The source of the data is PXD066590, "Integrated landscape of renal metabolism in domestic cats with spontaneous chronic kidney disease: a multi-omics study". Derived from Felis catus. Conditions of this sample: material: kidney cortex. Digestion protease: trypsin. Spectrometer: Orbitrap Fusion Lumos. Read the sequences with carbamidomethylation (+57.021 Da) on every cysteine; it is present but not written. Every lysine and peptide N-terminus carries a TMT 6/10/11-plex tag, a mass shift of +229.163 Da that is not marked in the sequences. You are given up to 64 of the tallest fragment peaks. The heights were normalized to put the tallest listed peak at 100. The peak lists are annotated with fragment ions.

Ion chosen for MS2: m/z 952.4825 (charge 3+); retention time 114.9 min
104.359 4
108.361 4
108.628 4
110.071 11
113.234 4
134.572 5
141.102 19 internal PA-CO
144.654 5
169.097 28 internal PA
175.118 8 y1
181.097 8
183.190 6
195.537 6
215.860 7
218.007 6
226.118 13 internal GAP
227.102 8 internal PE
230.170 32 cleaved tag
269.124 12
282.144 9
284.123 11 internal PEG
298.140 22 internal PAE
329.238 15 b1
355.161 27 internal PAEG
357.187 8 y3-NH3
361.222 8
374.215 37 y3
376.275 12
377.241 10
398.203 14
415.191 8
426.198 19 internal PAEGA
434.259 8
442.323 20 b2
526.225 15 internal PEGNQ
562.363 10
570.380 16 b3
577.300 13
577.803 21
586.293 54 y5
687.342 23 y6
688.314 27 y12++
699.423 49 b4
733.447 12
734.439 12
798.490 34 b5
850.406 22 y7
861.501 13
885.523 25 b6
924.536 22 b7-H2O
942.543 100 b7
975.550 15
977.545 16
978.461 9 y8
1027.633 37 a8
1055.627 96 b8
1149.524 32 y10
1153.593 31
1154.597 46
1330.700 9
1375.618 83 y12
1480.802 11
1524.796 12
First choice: VIQEVSGLPAEGAPEGNQYTPDAQR
Confidence: 99%
PTMs: only the fixed ones
Monoisotopic mass: 2854.4300 Da
Precursor mass error: -1.5 ppm
Protein's organism: Felis catus
Neutral mass: 2854.426 Da